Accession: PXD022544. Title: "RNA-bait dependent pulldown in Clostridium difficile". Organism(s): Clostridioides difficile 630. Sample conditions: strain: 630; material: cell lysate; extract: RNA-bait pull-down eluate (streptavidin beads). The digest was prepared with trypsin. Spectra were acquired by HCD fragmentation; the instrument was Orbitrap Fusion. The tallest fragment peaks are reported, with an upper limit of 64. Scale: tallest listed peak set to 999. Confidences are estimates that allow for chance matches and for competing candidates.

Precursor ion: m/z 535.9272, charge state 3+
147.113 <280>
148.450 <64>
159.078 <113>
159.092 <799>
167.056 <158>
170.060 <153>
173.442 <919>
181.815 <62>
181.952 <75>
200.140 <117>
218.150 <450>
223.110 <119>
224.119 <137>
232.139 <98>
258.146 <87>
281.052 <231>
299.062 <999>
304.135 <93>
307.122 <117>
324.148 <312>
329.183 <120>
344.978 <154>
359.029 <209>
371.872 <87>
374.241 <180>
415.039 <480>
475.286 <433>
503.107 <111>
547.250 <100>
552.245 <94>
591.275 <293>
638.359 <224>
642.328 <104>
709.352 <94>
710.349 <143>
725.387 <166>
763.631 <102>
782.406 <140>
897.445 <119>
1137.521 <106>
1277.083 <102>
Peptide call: WHKQEDGSYTGVAK [99%]
Modifications: none
Molecular formula: C71H104N20O23
Theoretical neutral mass: 1604.7583 Da
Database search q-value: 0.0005
Protein's organism: Clostridioides difficile
Peak assignments:
- immonium W, 159.092
- y2, 218.150
- y5, 475.286
- b2, 324.148
- y1, 147.113
- y6, 638.359
- y4, 374.241
- y7, 725.387
- y13++, 710.349
- y8, 782.406
- internal TGVA, 329.183
- y9, 897.445
- y2-H2O, 200.140
- y11-NH3, 1137.521
- b5, 709.352
- internal TGV, 258.146